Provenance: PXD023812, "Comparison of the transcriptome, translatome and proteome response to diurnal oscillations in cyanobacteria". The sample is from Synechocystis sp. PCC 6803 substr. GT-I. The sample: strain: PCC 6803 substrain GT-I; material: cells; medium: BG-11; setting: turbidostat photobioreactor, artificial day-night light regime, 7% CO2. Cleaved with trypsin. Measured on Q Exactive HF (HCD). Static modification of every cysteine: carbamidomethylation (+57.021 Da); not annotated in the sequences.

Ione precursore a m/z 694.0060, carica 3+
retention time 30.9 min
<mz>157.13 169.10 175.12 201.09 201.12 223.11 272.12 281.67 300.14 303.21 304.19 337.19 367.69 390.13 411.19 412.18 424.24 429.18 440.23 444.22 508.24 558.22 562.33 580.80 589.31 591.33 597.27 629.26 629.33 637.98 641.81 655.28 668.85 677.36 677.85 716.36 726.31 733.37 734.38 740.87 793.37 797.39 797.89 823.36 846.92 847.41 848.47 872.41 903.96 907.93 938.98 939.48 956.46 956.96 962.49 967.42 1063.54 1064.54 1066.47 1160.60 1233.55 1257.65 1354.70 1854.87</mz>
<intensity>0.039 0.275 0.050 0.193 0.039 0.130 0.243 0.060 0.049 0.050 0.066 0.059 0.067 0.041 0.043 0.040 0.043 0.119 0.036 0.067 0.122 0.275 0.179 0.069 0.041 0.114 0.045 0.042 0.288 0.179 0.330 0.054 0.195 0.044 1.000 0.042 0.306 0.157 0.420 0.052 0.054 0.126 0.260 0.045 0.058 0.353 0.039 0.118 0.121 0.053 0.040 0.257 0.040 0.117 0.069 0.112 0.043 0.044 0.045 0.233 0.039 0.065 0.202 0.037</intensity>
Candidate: PAPAMEEPPPTDIGDSATRK 99%
Chemical formula: C88H142N24O32S | Theoretical neutral mass: 2078.9943 Da | Protein: DNA-directed DNA polymerase (dnaX, P73507)
Assignments: 169.10 = b2 | 281.67 = y5^2 | 300.14 = PAM internal | 303.21 = y2 | 337.19 = b4 | 367.69 = y7^2 | 390.13 = MEE internal | 411.19 = PPTD internal | 424.24 = y8^2 | 429.18 = PAME internal | 508.24 = PPPTD internal | 558.22 = PAMEE internal | 562.33 = y5 | 580.80 = y11^2 | 597.27 = b6 | 629.33 = y12^2 | 637.98 = y18^3 | 655.28 = PAMEEP internal | 668.85 = y13-H2O^2 | 677.36 = y6 | 677.85 = y13^2 | 716.36 = y7-H2O | 726.31 = b7 | 733.37 = y14-H2O^2 | 734.38 = y7 | 797.89 = y15-H2O^2 | 823.36 = b8 | 872.41 = y16^2 | 907.93 = y17^2 | 956.46 = y18^2 | 962.49 = y9 | 1063.54 = y10 | 1064.54 = y10 13C | 1160.60 = y11 | 1233.55 = b12 | 1257.65 = y12 | 1354.70 = y13